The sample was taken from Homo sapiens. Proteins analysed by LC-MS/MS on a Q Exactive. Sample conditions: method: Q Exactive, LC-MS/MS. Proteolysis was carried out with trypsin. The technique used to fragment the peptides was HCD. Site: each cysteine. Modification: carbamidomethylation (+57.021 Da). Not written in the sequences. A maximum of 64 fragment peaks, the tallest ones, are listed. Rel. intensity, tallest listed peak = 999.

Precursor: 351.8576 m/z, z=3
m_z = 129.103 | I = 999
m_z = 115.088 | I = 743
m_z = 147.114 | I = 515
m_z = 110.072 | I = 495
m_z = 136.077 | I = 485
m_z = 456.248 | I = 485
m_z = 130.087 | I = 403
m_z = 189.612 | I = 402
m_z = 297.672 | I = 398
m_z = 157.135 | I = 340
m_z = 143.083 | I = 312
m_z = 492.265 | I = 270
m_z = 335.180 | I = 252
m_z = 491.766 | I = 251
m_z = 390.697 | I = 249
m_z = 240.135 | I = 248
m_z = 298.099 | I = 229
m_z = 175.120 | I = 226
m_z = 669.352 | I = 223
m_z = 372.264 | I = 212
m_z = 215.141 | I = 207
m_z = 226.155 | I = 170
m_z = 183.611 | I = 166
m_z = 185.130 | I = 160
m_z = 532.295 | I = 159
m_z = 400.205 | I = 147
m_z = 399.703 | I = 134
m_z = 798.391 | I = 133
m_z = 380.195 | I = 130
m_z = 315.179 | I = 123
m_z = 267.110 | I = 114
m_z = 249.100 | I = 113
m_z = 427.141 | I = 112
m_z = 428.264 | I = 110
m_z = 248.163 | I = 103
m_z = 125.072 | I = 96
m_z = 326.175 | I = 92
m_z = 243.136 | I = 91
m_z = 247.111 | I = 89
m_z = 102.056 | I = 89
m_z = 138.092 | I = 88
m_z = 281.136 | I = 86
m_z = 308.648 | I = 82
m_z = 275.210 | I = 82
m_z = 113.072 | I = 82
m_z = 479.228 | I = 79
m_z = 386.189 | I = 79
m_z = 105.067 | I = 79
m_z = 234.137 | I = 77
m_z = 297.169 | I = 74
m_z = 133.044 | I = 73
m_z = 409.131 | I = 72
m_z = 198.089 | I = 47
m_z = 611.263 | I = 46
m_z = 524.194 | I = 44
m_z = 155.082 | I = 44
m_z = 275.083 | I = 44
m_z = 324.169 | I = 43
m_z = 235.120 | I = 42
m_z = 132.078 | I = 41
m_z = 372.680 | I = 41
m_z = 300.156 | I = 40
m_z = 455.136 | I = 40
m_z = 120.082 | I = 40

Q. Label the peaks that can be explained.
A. 147.114 = y1; 275.210 = y2; 372.264 = y3; 532.295 = y4; 669.352 = y5; 335.180 = y5++; 798.391 = y6; 399.703 = y6++; 456.248 = y7++; 491.766 = y8++; 143.083 = b2; 129.103 = y1-H2O; 130.087 = y1-NH3; 125.072 = b2-H2O; 115.088 = a2; 380.195 = internal LQ[Deamidated]H; 386.189 = internal CPK; 427.141 = internal Q[Deamidated]HC; 524.194 = internal Q[Deamidated]HCP; 110.072 = H immonium; 133.044 = C(cam) immonium; 492.265 = y8++ iso1

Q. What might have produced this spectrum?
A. AALQ[Deamidated]HCPKK - 0.99

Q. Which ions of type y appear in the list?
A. y1, y2, y3, y4, y5, y6, y7 and y8.

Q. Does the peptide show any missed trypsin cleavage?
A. 1 in total, after K8.

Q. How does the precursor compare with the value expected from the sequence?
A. Computed m/z 351.8552, giving +6.9 ppm error.